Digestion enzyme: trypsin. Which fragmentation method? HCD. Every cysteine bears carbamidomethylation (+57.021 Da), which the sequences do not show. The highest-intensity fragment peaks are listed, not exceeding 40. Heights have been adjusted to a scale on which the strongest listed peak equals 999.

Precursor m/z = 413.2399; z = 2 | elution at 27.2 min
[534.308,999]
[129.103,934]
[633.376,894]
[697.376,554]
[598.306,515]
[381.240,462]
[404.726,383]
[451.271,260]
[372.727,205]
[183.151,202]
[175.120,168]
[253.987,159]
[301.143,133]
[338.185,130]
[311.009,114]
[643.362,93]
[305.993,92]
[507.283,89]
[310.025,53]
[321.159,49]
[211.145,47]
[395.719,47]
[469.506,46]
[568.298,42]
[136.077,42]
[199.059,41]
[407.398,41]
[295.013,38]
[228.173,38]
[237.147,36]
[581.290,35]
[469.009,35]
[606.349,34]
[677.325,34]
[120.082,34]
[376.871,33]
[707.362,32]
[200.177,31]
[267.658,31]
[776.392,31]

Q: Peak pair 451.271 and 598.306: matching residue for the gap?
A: Difference 147.035, in line with methionine (M) with oxidation (residue mass 147.035).

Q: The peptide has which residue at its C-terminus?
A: Arginine, R.

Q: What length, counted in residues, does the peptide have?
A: 6 amino acid residues.

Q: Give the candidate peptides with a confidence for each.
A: KVM(ox)IYR, 99%

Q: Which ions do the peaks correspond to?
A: 136.077 is imm Y | 175.120 is y1 | 200.177 is a2 | 211.145 is b2-NH3 | 228.173 is b2 | 321.159 is y2-NH3 | 338.185 is y2 | 381.240 is precursor-CH4SO²⁺ | 404.726 is precursor-NH3²⁺ | 451.271 is y3 | 534.308 is y4-CH4SO | 598.306 is y4 | 633.376 is y5-CH4SO | 697.376 is y5